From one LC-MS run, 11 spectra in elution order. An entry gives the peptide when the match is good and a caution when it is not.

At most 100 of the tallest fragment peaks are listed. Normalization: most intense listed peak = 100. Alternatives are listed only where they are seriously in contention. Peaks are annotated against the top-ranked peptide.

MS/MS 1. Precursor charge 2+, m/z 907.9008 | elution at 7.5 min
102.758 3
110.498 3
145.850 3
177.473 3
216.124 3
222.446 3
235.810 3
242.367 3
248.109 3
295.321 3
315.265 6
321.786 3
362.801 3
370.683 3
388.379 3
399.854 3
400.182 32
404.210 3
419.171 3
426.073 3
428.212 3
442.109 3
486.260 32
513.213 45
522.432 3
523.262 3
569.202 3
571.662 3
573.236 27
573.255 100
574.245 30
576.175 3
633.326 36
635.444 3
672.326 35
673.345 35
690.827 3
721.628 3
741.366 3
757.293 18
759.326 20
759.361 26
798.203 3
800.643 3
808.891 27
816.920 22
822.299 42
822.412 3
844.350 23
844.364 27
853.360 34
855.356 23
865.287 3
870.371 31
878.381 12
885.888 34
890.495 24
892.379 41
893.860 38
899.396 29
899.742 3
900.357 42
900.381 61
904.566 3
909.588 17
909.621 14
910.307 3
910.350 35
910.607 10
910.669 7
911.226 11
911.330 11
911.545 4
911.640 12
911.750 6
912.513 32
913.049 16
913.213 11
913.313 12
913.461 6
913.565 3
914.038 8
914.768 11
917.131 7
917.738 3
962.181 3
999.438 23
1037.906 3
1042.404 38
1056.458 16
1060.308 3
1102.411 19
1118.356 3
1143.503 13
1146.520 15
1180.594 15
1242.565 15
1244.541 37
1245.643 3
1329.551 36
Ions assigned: 486.260 (y4), 573.255 (b5), 672.326 (y6), 741.366 (y7-H2O), 759.361 (y7), 853.360 (b8-NH3), 870.371 (b8), 899.396 (precursor-NH3^2), 999.438 (y10-NH3), 1056.458 (b10), 1242.565 (y12), 1329.551 (b13)
Candidate: KAEEDPEAADSGEPQNK
Reliability: strong, 90%
Formula: C73H115N21O33
Bond coverage: 5 of 16
Neutral mass: 1813.787 Da
Residues the ladder does not order: K1-D5, P6-A8, A9-D10, G12-E13, P14-K17

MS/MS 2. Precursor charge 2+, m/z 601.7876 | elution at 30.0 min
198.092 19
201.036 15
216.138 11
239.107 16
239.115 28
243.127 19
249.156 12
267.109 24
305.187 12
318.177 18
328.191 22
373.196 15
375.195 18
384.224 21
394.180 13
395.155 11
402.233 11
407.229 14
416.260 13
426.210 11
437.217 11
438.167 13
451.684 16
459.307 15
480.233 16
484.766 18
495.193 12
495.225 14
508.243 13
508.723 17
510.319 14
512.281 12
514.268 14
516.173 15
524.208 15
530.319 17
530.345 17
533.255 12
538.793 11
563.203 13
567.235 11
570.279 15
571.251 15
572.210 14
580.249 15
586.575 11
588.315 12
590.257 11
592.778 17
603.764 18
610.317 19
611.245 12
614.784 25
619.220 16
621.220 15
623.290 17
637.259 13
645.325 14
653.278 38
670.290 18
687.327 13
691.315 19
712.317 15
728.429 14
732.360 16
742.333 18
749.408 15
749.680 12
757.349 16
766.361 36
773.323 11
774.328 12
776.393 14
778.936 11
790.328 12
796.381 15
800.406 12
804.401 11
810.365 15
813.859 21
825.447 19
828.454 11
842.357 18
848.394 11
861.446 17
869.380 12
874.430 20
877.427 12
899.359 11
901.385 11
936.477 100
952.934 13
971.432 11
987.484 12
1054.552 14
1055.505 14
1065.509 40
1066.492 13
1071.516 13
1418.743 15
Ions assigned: 239.115 (a2), 267.109 (b2), 437.217 (b4), 533.255 (y10^2), 592.778 (precursor-H2O^2), 653.278 (y6), 766.361 (y7), 936.477 (y9), 971.432 (b9), 1065.509 (y10)
Candidate: HEGILC(+57.02)GGFGR
Reliability: very strong, 99%
Formula: C51H79N17O15S
Bond coverage: 5 of 10
Neutral mass: 1201.561 Da
Residues the ladder does not order: G3-I4, C6-F9, G10-R11

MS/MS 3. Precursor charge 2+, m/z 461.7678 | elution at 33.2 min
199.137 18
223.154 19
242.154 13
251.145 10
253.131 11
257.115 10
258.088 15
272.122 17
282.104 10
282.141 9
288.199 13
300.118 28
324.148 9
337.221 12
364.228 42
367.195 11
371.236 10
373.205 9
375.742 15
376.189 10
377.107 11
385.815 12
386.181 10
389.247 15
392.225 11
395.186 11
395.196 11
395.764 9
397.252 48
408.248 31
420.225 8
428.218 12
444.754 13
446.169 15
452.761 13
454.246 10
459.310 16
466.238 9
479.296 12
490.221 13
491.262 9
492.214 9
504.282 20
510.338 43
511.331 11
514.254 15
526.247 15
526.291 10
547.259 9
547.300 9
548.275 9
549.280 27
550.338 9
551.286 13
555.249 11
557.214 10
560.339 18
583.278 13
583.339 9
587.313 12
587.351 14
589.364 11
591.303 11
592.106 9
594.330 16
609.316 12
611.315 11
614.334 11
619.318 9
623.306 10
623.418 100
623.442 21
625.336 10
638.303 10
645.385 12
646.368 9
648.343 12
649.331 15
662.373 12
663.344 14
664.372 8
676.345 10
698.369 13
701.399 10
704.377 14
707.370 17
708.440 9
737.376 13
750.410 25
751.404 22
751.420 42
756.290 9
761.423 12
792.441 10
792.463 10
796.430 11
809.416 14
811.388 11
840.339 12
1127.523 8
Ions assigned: 272.122 (a3), 282.104 (b3-H2O), 300.118 (b3), 395.196 (b4-H2O), 397.252 (y3), 452.761 (precursor-H2O^2), 510.338 (y4), 526.291 (b5), 623.418 (y5)
Candidate: DPSLLLHK
Reliability: moderate, 70%
Other candidates: anything else [very weak, 30%]
Neutral mass: 921.521 Da

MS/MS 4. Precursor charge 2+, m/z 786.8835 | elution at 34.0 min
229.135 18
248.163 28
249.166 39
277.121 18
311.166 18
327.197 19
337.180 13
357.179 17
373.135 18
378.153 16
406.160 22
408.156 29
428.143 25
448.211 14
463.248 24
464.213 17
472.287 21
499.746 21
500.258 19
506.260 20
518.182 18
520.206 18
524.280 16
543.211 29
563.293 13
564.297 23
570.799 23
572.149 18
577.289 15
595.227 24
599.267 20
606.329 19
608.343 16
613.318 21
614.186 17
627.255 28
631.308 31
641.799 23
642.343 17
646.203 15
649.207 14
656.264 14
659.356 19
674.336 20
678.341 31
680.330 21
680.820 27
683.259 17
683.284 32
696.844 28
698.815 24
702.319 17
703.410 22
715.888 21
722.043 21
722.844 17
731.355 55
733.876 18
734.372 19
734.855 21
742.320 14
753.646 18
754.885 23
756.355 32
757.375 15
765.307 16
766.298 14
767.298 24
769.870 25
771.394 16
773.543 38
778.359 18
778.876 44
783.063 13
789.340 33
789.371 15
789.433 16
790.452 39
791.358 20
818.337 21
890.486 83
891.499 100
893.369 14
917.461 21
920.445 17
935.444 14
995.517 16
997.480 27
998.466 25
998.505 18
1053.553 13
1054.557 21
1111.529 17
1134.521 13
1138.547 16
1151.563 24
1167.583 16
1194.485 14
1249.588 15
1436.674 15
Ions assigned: 248.163 (y2), 277.121 (b2), 406.160 (b3), 520.206 (b4), 683.259 (b5), 766.298 (b6-H2O), 767.298 (b6-NH3), 778.359 (precursor-NH3^2), 789.433 (y7), 890.486 (y8), 1053.553 (y9), 1167.583 (y10), 1194.485 (b10-H2O)
Candidate: FEENYTSQNVLTK
Reliability: strong, 90%
Formula: C69H105N17O25
Bond coverage: 6 of 12
Neutral mass: 1571.752 Da
Residues the ladder does not order: F1-E2, S7-L11, T12-K13

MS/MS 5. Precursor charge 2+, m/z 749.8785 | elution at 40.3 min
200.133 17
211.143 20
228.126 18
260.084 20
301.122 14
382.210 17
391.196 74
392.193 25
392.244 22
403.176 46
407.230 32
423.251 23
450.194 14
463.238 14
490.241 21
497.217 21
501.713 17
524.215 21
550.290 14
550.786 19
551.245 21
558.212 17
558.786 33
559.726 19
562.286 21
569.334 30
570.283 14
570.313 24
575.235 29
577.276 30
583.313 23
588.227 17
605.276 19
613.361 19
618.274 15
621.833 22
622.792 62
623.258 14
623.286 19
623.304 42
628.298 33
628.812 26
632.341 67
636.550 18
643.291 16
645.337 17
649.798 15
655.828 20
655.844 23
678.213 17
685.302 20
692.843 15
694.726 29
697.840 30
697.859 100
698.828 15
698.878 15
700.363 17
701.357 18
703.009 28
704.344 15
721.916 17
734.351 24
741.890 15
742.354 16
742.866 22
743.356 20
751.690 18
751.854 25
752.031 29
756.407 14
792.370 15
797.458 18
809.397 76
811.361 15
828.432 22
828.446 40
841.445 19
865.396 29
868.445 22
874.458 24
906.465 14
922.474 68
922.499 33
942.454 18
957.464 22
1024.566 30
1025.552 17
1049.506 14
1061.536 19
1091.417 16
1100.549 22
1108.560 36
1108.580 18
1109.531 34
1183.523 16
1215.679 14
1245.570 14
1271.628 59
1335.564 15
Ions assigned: 391.196 (b3), 407.230 (y3), 577.276 (b4), 632.341 (y5-NH3), 792.370 (y6-NH3), 809.397 (y6), 922.474 (y7), 1108.560 (y8), 1271.628 (y9)
Candidate: NLYWIC(+57.02)NKPYK
Reliability: very strong, 99%
Formula: C71H103N17O17S
Bond coverage: 5 of 10
Neutral mass: 1497.742 Da
Residues the ladder does not order: N1-L2, C6-K8, P9-K11

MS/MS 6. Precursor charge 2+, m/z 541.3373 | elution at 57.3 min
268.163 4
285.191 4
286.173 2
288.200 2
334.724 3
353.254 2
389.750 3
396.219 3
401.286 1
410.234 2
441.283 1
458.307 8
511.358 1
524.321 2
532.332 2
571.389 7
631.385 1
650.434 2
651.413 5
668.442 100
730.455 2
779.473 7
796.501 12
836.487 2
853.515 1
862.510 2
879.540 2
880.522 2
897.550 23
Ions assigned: 268.163 (b3-H2O), 286.173 (b3), 288.200 (y2), 334.724 (y6^2), 396.219 (b4-H2O), 401.286 (y3), 441.283 (y4-NH3), 458.307 (y4), 532.332 (precursor-H2O^2), 571.389 (y5), 651.413 (y6-NH3), 668.442 (y6), 779.473 (y7-NH3), 796.501 (y7), 879.540 (y8-H2O), 880.522 (y8-NH3), 897.550 (y8)
Candidate: ALTQPLGLLR
Reliability: very strong, 99%
Formula: C49H88N14O13
Bond coverage: 7 of 9
Neutral mass: 1080.660 Da
Residues the ladder does not order: A1-L2, L9-R10

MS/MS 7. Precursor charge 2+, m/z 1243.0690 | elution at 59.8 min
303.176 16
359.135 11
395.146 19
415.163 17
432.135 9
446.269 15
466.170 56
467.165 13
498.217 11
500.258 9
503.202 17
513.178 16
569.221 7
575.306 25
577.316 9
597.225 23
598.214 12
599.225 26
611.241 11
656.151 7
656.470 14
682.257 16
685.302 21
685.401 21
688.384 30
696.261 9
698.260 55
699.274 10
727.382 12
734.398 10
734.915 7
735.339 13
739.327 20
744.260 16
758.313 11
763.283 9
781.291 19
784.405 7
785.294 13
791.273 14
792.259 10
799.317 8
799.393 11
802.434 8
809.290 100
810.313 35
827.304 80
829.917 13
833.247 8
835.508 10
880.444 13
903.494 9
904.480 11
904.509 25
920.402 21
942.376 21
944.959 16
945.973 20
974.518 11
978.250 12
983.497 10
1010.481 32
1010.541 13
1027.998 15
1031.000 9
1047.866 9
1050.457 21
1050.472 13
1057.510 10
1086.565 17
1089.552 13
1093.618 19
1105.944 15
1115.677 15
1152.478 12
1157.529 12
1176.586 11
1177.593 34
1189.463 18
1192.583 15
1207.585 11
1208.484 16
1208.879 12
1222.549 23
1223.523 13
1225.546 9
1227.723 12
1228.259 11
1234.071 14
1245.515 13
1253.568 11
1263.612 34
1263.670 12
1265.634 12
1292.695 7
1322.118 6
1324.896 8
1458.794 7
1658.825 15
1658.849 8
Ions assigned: 395.146 (b3), 446.269 (y4), 466.170 (b4), 569.221 (a5), 575.306 (y5), 597.225 (b5), 698.260 (b6), 802.434 (y7), 809.290 (b7-H2O), 827.304 (b7), 829.917 (y16^2), 903.494 (y8), 944.959 (y18^2), 974.518 (y9), 1010.481 (y19^2), 1089.552 (y10), 1176.586 (y11), 1234.071 (precursor-H2O^2), 1263.612 (y12), 1658.825 (y16)
Candidate: SC(+57.02)FAMTEPQVASSDATNIEASIR
Reliability: very strong, 99%
Formula: C102H165N29O39S2
Bond coverage: 13 of 22
Neutral mass: 2484.123 Da
Residues the ladder does not order: S1-F3, P8-A11, N17-I18, A20-R23

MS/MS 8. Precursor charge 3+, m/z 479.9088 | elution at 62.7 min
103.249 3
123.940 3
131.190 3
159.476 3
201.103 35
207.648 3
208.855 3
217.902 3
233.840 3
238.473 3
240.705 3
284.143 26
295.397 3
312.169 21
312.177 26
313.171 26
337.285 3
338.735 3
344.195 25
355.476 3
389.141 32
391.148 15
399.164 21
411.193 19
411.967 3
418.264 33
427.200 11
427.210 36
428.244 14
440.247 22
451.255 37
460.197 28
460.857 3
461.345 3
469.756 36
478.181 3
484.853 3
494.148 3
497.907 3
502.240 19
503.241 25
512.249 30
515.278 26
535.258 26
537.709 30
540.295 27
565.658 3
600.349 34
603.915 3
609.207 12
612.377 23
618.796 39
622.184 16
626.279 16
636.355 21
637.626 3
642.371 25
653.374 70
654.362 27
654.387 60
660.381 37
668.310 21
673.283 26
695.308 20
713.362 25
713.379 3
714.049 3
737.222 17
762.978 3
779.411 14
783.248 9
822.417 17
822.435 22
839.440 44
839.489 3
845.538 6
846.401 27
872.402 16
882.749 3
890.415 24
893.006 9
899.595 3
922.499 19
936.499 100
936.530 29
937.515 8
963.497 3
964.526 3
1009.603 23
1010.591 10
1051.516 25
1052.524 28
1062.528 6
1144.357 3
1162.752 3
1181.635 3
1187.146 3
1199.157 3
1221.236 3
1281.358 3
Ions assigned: 312.177 (y2), 399.164 (int. DPW), 427.200 (y3), 502.240 (b4), 512.249 (int. IDPW), 540.295 (y4), 636.355 (y5-NH3), 653.374 (y5), 822.417 (y6-NH3), 839.440 (y6), 936.499 (y7), 1051.516 (y8), 1052.524 (y8 isotope)
Candidate: IC(+57.02)IDPWLLDHR
Reliability: very strong, 99%
Formula: C65H100N18O17S
Bond coverage: 7 of 10
Neutral mass: 1436.705 Da
Residues the ladder does not order: I1-I3, H10-R11

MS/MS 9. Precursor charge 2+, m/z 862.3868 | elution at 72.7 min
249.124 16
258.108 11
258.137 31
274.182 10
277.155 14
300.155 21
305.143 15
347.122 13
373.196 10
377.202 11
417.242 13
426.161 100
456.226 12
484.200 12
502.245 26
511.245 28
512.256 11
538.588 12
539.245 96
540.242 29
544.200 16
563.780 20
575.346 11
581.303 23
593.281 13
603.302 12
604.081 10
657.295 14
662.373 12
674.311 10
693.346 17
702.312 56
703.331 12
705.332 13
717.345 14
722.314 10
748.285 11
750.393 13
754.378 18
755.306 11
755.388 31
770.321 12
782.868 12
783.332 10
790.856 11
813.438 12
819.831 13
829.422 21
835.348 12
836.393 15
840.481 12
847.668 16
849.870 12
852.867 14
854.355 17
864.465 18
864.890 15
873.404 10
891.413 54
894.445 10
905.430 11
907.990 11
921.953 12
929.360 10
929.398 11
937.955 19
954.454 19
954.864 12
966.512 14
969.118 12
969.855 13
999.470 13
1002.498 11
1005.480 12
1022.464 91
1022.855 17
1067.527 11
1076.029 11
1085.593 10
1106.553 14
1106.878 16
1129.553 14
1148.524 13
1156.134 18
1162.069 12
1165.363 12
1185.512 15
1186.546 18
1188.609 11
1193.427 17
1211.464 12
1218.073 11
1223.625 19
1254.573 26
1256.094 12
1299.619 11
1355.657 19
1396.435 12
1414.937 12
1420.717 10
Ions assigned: 300.155 (int. GEL), 426.161 (b4), 539.245 (b5), 674.311 (a6), 702.312 (b6), 705.332 (y6), 873.404 (y7-H2O), 891.413 (y7), 1022.464 (y8), 1185.512 (y9)
Candidate: (-17.03)-QQGELYMWDSIDQK
Reliability: strong, 90%
Formula: C76H110N18O26S
Bond coverage: 5 of 13
Neutral mass: 1722.759 Da
Residues the ladder does not order: Q1-E4, D9-K14

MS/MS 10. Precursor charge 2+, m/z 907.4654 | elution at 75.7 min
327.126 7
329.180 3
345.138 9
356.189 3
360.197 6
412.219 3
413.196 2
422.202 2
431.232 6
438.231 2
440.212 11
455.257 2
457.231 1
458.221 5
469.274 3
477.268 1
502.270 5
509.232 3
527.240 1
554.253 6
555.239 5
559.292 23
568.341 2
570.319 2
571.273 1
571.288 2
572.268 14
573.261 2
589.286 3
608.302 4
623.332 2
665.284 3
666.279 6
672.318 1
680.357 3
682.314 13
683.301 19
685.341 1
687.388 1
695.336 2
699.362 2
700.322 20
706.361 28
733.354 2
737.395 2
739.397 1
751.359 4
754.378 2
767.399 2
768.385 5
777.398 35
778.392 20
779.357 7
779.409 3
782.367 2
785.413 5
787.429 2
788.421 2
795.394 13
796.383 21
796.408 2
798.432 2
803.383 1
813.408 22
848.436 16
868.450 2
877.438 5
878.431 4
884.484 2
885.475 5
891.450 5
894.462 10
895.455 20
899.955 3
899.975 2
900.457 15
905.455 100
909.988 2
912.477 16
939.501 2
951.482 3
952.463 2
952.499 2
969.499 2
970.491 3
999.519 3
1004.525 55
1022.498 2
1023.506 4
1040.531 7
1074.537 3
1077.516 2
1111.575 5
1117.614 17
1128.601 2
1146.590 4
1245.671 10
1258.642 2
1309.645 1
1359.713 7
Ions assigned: 788.421 (y8), 868.450 (y9-NH3), 885.475 (y9), 999.519 (y10), 1146.590 (y11), 1309.645 (y12)
Candidate: YIDIYFNPSGVIEGAR
Reliability: moderate, 75%
Other candidates: anything else [very weak, 25%]
Neutral mass: 1812.916 Da

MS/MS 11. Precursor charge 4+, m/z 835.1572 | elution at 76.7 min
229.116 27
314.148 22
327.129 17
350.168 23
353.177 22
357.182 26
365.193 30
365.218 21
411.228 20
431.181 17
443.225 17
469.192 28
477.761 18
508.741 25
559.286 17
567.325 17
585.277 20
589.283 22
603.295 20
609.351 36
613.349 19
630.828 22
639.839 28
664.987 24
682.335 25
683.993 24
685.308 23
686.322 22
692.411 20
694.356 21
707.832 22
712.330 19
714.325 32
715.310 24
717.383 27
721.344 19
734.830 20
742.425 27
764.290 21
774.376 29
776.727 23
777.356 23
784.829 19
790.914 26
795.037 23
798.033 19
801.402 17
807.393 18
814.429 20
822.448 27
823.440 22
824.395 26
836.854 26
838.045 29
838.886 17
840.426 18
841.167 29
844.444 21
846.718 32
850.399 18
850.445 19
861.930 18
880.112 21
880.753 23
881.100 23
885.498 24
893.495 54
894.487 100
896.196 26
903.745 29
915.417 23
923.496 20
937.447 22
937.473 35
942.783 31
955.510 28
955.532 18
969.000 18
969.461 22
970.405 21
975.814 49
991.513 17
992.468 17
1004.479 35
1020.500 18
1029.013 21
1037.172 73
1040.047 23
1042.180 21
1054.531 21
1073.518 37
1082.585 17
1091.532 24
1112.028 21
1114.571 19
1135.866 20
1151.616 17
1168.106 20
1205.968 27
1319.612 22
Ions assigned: 229.116 (b2), 357.182 (y3-H2O), 559.286 (y9^2), 682.335 (b5-H2O), 844.444 (y7), 880.112 (y22^3), 969.461 (b8-H2O), 1004.479 (y8), 1037.172 (y25^3)
Candidate: EVWVWVMGEHHLDKPYDVLC(+57.02)NEIIAER
Reliability: weak, 60%
Other candidates: anything else [weak, 40%]
Neutral mass: 3336.600 Da

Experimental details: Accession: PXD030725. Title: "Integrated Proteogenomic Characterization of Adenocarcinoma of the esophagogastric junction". In terms of species, the sample is from Homo sapiens. Conditions of this sample: material: esophagogastric junction tissue. Digest: trypsin. The measurements were made on autoflex.